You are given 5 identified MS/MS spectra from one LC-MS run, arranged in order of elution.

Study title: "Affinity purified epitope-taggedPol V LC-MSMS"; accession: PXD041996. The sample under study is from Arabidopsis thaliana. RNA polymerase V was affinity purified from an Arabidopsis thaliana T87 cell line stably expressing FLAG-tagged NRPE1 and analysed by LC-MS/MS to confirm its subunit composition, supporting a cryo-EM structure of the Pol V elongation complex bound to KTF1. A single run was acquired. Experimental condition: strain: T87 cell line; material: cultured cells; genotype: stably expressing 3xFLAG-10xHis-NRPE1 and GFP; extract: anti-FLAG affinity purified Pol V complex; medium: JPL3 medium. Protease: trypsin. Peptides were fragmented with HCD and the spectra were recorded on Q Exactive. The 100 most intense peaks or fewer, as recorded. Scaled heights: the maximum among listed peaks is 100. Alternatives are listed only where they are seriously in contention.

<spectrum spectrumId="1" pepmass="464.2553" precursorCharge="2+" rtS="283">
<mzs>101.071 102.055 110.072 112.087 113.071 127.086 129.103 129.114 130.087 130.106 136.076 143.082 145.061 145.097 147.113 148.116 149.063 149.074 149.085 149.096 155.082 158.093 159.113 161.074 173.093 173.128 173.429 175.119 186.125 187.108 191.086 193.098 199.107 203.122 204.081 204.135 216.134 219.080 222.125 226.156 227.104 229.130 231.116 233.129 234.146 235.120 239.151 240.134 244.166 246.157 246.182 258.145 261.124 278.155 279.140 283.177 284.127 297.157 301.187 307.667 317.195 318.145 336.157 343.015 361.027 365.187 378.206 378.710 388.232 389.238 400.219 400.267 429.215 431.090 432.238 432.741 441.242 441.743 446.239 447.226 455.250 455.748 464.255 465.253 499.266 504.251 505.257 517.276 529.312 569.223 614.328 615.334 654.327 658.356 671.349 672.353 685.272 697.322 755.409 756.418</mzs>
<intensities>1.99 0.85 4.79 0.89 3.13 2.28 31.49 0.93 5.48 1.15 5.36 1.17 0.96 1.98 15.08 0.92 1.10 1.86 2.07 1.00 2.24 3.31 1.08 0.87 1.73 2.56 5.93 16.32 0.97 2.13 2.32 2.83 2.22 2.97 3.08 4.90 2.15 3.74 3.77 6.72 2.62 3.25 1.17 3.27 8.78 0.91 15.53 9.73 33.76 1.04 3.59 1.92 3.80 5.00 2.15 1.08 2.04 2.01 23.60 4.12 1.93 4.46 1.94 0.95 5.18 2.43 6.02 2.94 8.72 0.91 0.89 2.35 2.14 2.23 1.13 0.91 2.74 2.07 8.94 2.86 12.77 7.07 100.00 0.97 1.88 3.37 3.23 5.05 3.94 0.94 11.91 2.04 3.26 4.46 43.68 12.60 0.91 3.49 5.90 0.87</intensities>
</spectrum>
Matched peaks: 175.119 y1, 246.157 y2, 317.195 y3, 388.232 y4, 517.276 y5, 614.328 y6, 307.667 y6++, 671.349 y7, 158.093 y1-NH3, 229.130 y2-NH3, 499.266 y5-H2O, 654.327 y7-NH3, 239.151 b2-H2O, 240.134 b2-NH3, 297.157 b3-NH3, 101.071 a1, 455.250 precursor-H2O++, 464.255 precursor++, 283.177 int(KGP), 284.127 int(GPE), 102.055 E immonium, 112.087 R-NH3 immonium, 129.114 R immonium, 389.238 y4 isotope, 455.748 precursor-H2O++ isotope, 615.334 y6 isotope, 672.353 y7 isotope
Best match: QKGPEAAAR
How sure: 99%
Competing matches: none
Monoisotopic mass: 926.4934 Da
Matched intensity: 48%
Cleavages seen: 7 of 8
Precursor neutral mass: 926.496 Da

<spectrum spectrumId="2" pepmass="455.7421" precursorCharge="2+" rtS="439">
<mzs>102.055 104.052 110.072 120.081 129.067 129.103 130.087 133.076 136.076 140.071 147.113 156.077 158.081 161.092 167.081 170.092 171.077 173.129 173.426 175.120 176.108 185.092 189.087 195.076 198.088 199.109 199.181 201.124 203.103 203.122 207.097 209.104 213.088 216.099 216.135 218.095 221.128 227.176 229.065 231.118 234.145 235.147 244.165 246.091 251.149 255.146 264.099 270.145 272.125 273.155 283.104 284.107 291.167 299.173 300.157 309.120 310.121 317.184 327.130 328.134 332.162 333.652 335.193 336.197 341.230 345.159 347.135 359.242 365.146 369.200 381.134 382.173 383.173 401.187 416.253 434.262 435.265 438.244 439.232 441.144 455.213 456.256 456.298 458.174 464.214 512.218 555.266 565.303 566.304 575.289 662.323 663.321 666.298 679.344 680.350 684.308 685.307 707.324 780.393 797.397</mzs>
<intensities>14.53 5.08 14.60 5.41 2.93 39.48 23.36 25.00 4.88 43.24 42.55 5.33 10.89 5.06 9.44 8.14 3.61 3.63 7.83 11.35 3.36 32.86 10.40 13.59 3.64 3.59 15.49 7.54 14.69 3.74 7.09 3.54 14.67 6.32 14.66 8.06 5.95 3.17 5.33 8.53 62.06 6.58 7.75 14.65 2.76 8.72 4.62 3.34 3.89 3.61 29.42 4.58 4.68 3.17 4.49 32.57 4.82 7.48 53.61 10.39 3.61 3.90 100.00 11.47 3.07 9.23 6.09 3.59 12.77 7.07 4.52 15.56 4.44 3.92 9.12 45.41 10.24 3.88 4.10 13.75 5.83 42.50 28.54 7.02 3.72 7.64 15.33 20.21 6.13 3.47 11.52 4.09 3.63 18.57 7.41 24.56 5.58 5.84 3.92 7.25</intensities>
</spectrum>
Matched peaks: 175.120 y1, 369.200 y3, 555.266 y5, 684.308 y6, 797.397 y7, 227.176 b2, 679.344 b6, 666.298 y6-H2O, 333.652 y6-H2O++, 199.181 a2, 102.055 E immonium, 110.072 H immonium, 680.350 b6 isotope, 685.307 y6 isotope
Best match: LLEGEHGR
How sure: 90%
Competing matches: none
Monoisotopic mass: 909.4668 Da
Matched intensity: 12%
Cleavages seen: 6 of 7
Precursor neutral mass: 909.470 Da

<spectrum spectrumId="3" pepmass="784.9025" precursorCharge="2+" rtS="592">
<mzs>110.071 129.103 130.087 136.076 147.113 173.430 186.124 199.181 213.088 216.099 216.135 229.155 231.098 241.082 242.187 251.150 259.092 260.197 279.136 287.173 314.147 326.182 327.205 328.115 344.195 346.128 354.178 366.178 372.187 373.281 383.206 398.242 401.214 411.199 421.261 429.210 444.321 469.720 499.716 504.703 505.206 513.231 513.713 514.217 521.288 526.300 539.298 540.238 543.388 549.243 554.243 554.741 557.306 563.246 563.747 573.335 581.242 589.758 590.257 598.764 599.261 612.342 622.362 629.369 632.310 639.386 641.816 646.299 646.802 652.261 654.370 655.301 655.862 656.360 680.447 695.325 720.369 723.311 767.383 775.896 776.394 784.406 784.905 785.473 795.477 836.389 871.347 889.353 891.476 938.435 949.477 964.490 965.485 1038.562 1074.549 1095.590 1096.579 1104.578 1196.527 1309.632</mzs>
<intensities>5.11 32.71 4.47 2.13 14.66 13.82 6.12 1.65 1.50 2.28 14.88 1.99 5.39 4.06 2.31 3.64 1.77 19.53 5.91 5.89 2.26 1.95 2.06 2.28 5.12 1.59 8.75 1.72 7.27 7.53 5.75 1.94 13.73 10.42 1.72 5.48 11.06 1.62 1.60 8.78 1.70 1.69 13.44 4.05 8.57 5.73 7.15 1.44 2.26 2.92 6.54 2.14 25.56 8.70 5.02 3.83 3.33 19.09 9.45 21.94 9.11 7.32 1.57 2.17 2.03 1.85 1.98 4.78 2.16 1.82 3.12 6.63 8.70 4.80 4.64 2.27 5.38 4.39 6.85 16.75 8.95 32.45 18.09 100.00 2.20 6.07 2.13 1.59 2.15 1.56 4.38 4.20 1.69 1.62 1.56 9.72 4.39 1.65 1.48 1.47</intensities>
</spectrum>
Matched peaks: 147.113 y1, 260.197 y2, 373.281 y3, 444.321 y4, 543.388 y5, 680.447 y6, 795.477 y7, 398.242 y7++, 1038.562 y9, 1095.590 y10, 612.342 y11++, 655.862 y12++, 720.369 y13++, 259.092 b2, 346.128 b3, 889.353 b8, 513.713 b9++, 563.246 b10++, 1196.527 b11, 598.764 b11++, 655.301 b12++, 129.103 y1-H2O, 130.087 y1-NH3, 242.187 y2-H2O, 539.298 y10-H2O++, 241.082 b2-H2O, 328.115 b3-H2O, 513.231 b5-H2O, 871.347 b8-H2O, 504.703 b9-H2O++, 554.243 b10-H2O++, 589.758 b11-H2O++, 646.299 b12-H2O++, 231.098 a2, 775.896 precursor-H2O++, 784.905 precursor++, 186.124 int(KG), 216.135 int(SK), 429.210 int(KGNE), 110.071 H immonium, 505.206 b9-H2O++ isotope, 514.217 b9++ isotope, 554.741 b10-H2O++ isotope, 563.747 b10++ isotope, 590.257 b11-H2O++ isotope, 599.261 b11++ isotope, 646.802 b12-H2O++ isotope, 656.360 y12++ isotope, 776.394 precursor-H2O++ isotope
Best match: EESKGNEDHVAIIK
How sure: 99%
Competing matches: none
Monoisotopic mass: 1567.7842 Da
Matched intensity: 52%
Cleavages seen: 12 of 13
Precursor neutral mass: 1567.790 Da

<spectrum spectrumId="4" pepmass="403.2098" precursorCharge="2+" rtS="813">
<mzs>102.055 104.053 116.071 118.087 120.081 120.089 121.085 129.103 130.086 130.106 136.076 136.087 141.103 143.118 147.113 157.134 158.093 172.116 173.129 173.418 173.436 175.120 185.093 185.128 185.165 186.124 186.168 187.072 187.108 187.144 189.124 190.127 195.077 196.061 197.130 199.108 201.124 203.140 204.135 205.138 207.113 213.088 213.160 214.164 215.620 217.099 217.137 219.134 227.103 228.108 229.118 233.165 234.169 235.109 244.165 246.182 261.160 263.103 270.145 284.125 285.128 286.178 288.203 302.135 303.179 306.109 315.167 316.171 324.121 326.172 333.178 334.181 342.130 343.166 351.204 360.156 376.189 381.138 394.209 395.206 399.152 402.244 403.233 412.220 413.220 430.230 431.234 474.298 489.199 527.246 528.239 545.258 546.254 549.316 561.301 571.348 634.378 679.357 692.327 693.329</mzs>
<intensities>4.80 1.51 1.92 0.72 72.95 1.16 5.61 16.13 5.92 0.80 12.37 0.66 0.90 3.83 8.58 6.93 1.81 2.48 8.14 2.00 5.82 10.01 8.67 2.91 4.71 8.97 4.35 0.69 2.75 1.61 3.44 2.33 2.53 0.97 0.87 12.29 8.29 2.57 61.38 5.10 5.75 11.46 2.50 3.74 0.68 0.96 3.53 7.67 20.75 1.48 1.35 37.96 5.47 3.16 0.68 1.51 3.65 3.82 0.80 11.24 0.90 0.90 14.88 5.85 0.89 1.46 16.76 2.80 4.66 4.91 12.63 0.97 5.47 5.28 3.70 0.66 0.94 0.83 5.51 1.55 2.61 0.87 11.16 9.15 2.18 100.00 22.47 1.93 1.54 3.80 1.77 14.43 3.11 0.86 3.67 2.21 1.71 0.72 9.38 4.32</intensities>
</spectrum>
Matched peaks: 147.113 y1, 204.135 y2, 333.178 y3, 430.230 y4, 215.620 y4++, 545.258 y5, 692.327 y6, 261.160 b2, 376.189 b3, 129.103 y1-H2O, 130.086 y1-NH3, 186.124 y2-H2O, 187.108 y2-NH3, 315.167 y3-H2O, 412.220 y4-H2O, 527.246 y5-H2O, 233.165 a2, 185.093 int(DP-CO), 187.072 int(EG), 199.108 int(PE-CO), 213.088 int(DP), 227.103 int(PE), 235.109 int(FD-CO), 263.103 int(FD), 284.125 int(PEG), 324.121 int(DPE-H2O), 342.130 int(DPE), 360.156 int(FDP), 399.152 int(DPEG), 489.199 int(FDPE), 102.055 E immonium, 120.081 F immonium, 121.085 F immonium isotope, 130.106 y1-H2O isotope, 205.138 y2 isotope, 228.108 int(PE) isotope, 234.169 a2 isotope, 285.128 int(PEG) isotope, 316.171 y3-H2O isotope, 334.181 y3 isotope, 413.220 y4-H2O isotope, 431.234 y4 isotope, 693.329 y6 isotope
Best match: LFDPEGK
How sure: 99%
Competing matches: none
Monoisotopic mass: 804.4018 Da
Matched intensity: 73%
Cleavages seen: 6 of 6
Precursor neutral mass: 804.405 Da

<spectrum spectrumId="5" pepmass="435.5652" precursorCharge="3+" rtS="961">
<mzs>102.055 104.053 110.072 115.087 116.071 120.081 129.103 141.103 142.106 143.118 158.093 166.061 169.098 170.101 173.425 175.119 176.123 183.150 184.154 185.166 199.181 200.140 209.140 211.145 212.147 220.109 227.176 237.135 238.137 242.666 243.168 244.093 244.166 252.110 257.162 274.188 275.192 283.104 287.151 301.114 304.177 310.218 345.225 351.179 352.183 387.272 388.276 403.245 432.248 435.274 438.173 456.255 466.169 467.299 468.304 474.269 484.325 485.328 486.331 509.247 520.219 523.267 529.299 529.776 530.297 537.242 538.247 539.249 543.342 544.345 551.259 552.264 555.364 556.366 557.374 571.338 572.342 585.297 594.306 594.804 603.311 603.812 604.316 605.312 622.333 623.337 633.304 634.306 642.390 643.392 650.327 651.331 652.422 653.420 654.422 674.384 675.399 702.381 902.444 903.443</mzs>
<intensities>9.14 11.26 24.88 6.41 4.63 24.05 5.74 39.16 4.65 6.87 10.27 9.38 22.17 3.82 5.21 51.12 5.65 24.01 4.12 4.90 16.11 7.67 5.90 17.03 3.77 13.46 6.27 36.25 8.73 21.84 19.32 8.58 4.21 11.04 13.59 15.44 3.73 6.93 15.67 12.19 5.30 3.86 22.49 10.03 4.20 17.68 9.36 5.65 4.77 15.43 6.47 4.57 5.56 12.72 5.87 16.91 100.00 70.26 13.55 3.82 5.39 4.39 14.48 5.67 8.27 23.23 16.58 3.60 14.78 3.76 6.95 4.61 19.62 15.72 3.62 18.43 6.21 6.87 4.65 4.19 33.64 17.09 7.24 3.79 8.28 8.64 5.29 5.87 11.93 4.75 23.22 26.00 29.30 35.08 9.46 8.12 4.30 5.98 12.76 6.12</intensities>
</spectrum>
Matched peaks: 175.119 y1, 345.225 y3, 474.269 y4, 603.311 y5, 902.444 y8, 529.776 y9++, 403.245 b3, 571.338 b5, 702.381 b6, 509.247 b9++, 158.093 y1-NH3, 456.255 y4-H2O, 585.297 y5-H2O, 594.306 y10-H2O++, 543.342 a5, 674.384 a6, 102.055 E immonium, 104.053 M immonium, 120.081 F immonium, 176.123 y1 isotope, 544.345 a5 isotope, 572.342 b5 isotope, 594.804 y10-H2O++ isotope, 604.316 y5 isotope, 903.443 y8 isotope
Best match: VFRPAMEEGIR
How sure: 99%
Competing matches: none
Monoisotopic mass: 1303.6707 Da
Matched intensity: 23%
Cleavages seen: 8 of 10
Precursor neutral mass: 1303.674 Da